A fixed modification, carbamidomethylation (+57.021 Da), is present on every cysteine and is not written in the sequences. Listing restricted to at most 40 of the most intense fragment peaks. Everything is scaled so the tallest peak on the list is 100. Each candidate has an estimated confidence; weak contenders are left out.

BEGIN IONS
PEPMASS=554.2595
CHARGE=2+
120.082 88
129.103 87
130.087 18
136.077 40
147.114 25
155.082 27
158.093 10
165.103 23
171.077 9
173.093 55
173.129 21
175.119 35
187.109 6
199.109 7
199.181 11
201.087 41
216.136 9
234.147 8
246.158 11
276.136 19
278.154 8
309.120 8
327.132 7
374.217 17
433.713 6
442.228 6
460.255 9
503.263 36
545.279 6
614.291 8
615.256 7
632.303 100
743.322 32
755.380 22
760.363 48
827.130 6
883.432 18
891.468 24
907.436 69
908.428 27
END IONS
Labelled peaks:
175.119: y1
246.158: y2
374.217: y3
503.263: y4
632.303: y5
760.363: y6
907.436: y7
201.087: b2
158.093: y1-NH3
614.291: y5-H2O
173.093: a2
276.136: FQ internal
120.082: immonium F
Matches:
1. AEFQEEQAR (secure, 99%)
PTMs: none
Elemental formula: C46H70N14O18
Theoretical neutral mass: 1106.4993 Da
Mass error: +4.7 ppm
Matched intensity: 53%
Precursor neutral mass: 1106.504 Da

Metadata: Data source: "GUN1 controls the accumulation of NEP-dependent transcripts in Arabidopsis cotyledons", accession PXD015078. Sampled organism(s): Arabidopsis thaliana. Sample conditions: strain: Col-0; genotype: wild type; material: seedlings (cotyledons); treatment: lincomycin; time: 6 days after sowing; extract: soluble protein fraction. Protease used: trypsin. The instrument used was Q Exactive.